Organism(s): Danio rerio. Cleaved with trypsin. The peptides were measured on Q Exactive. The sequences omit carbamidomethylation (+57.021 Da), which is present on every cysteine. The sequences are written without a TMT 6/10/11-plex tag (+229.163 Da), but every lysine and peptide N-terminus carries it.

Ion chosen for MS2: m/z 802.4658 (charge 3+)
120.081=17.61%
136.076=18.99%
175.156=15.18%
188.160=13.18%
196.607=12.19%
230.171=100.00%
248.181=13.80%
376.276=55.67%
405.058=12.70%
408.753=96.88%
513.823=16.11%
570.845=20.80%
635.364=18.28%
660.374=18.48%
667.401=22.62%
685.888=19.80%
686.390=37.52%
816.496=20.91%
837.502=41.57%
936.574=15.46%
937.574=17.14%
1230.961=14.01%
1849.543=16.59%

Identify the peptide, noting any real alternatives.
NKDPLNETVVGLYQK
Probability correct: 99%

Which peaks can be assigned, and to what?
376.276 y1 | 667.401 y3 | 837.502 y5 | 936.574 y6 | 816.496 b3 | 408.753 b3^2 | 513.823 b5^2 | 570.845 b6^2 | 635.364 b7^2 | 685.888 b8^2 | 136.076 immonium Y | 230.171 intact tag | 937.574 y6 M+1

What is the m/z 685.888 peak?
mz=685.888; ion=b8^2; description=the first 8 residues (NKDPLNET), charge 2+

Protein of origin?
Myosin-7 (LOC100329748, A0AC58ISS6), residues 596 to 610; it is shared, with other genes numbering 5.

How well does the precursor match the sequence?
The error is -7.4 ppm, given a calculated m/z of 802.4718.